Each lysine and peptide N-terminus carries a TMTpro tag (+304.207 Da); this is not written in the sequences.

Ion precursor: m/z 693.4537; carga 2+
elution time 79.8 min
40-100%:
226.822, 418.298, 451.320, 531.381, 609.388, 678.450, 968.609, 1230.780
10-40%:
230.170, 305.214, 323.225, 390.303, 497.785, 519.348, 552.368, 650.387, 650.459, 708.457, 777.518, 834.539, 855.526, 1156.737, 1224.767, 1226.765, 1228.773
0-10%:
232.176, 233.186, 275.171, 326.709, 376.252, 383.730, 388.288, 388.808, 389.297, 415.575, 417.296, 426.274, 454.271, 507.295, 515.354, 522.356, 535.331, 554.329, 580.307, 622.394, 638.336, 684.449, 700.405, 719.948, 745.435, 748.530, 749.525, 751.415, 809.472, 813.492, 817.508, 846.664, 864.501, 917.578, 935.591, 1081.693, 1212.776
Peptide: LIFVGTK, 50%; or ILFVGTK, 50%
Neutral mass: 1384.893 Da
Interpreted peaks under the best match:
305.214  intact tag
390.303  a1
418.298  b1
451.320  y1
531.381  b2
552.368  y2
609.388  y3
650.459  a3
678.450  b3
684.449  precursor-H2O^2
708.457  y4
749.525  a4
777.518  b4
834.539  b5
855.526  y5
917.578  b6-H2O
935.591  b6
968.609  y6

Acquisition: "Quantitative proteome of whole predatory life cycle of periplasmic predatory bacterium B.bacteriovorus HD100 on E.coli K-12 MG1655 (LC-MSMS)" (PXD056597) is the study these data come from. The sample comes from Bdellovibrio bacteriovorus HD100. Experimental condition: strain: HD100 and K-12 MG1655; material: cell pellet; genotype: wild type; medium: Ca/HEPES buffer. Proteins were digested with trypsin. Instrument used: Orbitrap Fusion Lumos.